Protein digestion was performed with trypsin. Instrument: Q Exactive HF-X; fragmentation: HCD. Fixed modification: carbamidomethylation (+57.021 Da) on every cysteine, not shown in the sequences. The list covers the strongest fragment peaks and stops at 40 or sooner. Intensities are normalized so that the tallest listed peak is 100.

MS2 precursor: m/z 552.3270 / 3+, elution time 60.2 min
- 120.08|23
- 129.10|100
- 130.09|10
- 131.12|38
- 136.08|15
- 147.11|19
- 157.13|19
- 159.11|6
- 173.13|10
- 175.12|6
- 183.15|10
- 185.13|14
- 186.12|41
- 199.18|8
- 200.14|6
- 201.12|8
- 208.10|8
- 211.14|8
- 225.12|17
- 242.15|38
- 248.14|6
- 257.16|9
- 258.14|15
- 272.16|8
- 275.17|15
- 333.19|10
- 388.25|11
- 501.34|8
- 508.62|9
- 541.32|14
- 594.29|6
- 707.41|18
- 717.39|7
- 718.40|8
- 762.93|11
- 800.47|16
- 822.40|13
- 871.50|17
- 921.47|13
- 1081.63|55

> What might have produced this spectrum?
1. IQFGKPLAGNQLIQK	0.99

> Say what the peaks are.
147.11 [y1+ +K], 275.17 [y2+ +Q], 388.25 [y3+ +I], 501.34 [y4+ +L], 800.47 [y7+ +GNQ], 871.50 [y8+ +A], 1081.63 [y10+ +PL], 541.32 [y10++], 707.41 [y13++ +FGK], 242.15 [b2+ +IQ], 129.10 [y1-H2O+], 130.09 [y1-NH3+], 257.16 [y2-H2O+], 258.14 [y2-NH3+], 762.93 [y14-NH3++], 225.12 [b2-NH3+], 157.13 [int(LA-CO)], 183.15 [int(PL-CO)], 185.13 [int(LA)], 186.12 [int(GK)], 211.14 [int(PL)], 333.19 [int(FGK)], 120.08 [imm(F)]

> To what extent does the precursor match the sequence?
theoretical_mz=552.3262; error=+1.5 ppm.

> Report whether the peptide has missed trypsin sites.
The peptide contains none.

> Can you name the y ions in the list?
y1, y2, y3, y4, y7, y8, y10 and y13.

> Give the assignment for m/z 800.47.
That peak, m/z 800.47, is y7+: the last 7 residues (GNQLIQK), charge 1+.